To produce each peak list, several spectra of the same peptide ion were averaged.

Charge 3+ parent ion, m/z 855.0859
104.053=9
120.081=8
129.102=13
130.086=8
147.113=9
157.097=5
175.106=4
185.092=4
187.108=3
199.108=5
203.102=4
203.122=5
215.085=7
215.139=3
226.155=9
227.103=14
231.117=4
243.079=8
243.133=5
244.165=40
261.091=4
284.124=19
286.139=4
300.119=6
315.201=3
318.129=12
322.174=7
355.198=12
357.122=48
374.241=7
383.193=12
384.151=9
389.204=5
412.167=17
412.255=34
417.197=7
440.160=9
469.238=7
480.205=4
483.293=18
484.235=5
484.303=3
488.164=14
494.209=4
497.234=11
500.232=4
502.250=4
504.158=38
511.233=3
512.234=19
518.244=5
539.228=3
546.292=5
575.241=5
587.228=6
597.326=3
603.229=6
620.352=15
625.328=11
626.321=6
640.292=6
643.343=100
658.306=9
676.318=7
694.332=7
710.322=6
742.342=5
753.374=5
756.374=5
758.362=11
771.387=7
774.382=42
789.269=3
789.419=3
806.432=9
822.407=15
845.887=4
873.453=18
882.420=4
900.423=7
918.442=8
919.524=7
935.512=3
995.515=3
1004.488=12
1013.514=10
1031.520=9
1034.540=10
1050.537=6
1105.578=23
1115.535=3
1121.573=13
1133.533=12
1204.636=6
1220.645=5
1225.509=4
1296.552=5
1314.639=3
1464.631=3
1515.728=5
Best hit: Q[-17.0265]SAAIDLRC[+57.0215]VN[+0.9840]M[+15.9949]VADLWHAPAPK, probability 98%
Molecular formula: C112H175N31O34S2 | Calculated mass: 2562.2359 Da | Explained intensity: 25% | Bond coverage: 10 of 22 | Stretches of unproven order: Q1-M12, D15-L16
Fragment ions: [(147.113, "y1 +K"), (244.165, "y2 +P"), (315.201, "y3 +A"), (412.255, "y4 +P"), (483.293, "y5 +A"), (620.352, "y6 +H"), (806.432, "y7 +W"), (1034.540, "y9 +DL"), (1105.578, "y10 +A"), (1204.636, "y11 +V"), (129.102, "y1-H2O"), (130.086, "y1-NH3"), (226.155, "y2-H2O"), (774.382, "y14-H2O 2+"), (286.139, "int(VAD)"), (104.053, "Imm-M"), (484.303, "y5 13C")]

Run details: The analysed material came from Escherichia coli. Precursors were fragmented using HCD.